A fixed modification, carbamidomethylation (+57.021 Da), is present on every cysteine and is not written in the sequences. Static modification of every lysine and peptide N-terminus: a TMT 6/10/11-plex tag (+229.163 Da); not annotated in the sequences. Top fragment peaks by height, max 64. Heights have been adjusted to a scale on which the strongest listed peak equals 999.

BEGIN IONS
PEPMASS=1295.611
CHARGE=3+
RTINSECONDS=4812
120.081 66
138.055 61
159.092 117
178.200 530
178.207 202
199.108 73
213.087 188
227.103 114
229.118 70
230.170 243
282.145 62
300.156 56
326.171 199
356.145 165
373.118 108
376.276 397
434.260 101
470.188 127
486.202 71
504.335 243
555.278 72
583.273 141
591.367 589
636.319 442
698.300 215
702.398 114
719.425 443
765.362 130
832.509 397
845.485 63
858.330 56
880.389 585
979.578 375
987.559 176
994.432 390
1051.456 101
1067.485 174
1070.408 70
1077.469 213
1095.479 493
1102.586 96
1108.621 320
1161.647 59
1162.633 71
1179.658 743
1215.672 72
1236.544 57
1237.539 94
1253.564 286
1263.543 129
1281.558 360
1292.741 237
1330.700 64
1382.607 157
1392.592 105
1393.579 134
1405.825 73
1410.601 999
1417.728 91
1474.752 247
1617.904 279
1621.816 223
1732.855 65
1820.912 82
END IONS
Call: GFSDEDNTWEPEENLDCPDLIAEFLQSQK
Chance of being right: 0.99
Intensity explained: 81%; Bonds covered: 19 of 28; Protein: Chromobox protein homolog 1 (Cbx1, P83917); Observed mass: 3883.811 Da
Peak labels: y1 = 376.276, y2 = 504.335, y3 = 591.367, y4 = 719.425, y5 = 832.509, y6 = 979.578, y7 = 1108.621, y8 = 1179.658, y9 = 1292.741, y10 = 1405.825, y12 = 1617.904, b2 = 434.260, b4 = 636.319, b5 = 765.362, b6 = 880.389, b7 = 994.432, b8 = 1095.479, b9 = 1281.558, b10 = 1410.601, y4-NH3 = 702.398, y8-H2O = 1161.647, y8-NH3 = 1162.633, b8-H2O = 1077.469, b9-H2O = 1263.543, b10-H2O = 1392.592, b10-NH3 = 1393.579, a8 = 1067.485, a9 = 1253.564, a10 = 1382.607, internal EP-CO = 199.108, internal PD = 213.087, internal EP = 227.103, internal LD = 229.118, internal PDL = 326.171, internal EPE = 356.145, internal DCP = 373.118, internal PEEN = 470.188, internal LDCP = 486.202, internal PEENL = 583.273, internal PEENLD = 698.300, imm F = 120.081, imm W = 159.092, whole tag = 230.170

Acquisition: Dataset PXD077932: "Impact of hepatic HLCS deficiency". Species sampled: Mus musculus. Recorded for this sample: run type: fraction series; material: liver; genotype: Hlcs floxed; time: 24 h fasted; tmt mix: eGFP-injected control and iCre-injected Hlcs liver knockout; fraction: 13. Proteolytic enzyme: trypsin. Note that the data were acquired on Orbitrap Fusion Lumos with HCD fragmentation.